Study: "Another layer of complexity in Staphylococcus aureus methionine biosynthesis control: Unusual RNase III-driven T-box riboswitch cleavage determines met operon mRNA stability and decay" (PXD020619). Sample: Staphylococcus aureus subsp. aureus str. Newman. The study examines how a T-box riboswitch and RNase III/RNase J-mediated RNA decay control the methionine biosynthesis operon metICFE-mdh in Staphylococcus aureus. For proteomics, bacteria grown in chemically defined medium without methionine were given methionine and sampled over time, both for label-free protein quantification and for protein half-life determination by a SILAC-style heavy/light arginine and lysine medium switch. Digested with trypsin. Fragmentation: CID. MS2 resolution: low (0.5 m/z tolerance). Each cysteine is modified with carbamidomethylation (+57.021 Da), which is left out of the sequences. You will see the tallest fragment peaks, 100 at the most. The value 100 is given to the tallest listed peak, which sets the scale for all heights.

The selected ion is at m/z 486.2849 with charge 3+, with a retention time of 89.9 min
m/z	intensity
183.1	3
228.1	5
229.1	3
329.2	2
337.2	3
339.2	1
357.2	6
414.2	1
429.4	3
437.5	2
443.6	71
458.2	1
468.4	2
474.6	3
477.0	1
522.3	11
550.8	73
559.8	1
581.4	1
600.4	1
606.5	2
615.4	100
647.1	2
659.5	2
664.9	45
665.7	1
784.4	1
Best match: GAVEGWIAVVK[Label:13C(6)15N(2)]PGR[Label:13C(6)15N(4)] [confident, 99%]
Intensity explained: 92%
Bonds covered: 6 of 13
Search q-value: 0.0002
Source protein: Large ribosomal subunit protein uL16 (rplP, A6QJ85)
Location: 88-101
Protein's organism: Staphylococcus aureus
Identified fragments: 228.1: b3 | 337.2: y6^2 | 357.2: b4 | 414.2: b5 | 429.4: y8^2 | 443.6: y12^3 | 522.3: y9^2 | 550.8: y10^2 | 615.4: y11^2 | 664.9: y12^2 | 784.4: b8